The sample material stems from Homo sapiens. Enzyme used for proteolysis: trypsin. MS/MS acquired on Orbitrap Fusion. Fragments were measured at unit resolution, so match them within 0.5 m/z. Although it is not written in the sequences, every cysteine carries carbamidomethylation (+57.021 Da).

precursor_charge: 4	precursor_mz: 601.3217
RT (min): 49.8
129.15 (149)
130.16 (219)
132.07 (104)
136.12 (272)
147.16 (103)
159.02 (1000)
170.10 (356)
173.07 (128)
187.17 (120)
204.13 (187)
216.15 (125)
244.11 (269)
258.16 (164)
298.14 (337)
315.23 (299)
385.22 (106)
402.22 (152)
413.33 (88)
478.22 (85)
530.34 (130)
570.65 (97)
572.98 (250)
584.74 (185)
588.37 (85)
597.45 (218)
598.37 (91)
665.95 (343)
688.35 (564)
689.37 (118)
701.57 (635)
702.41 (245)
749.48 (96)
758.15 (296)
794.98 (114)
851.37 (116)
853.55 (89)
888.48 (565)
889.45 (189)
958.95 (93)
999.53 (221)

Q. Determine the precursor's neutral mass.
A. Using (m/z − 1.00728) × 4, the mass is 2401.258 Da.

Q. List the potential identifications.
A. ASQSINTWLAWYQQKPGKAPK
Probability: 99%

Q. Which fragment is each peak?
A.
y1-H2O+: 129.15
y1-NH3+: 130.16
imm Y: 136.12
y1+: 147.16
y2+: 244.11
y3+: 315.23
y10++: 572.98
y6+: 597.45
y6+ 13C: 598.37
y11++: 665.95
y12++: 701.57
y13++: 758.15
y14++: 851.37
y8+: 853.55
b8+: 888.48
b8+ 13C: 889.45
y16++: 958.95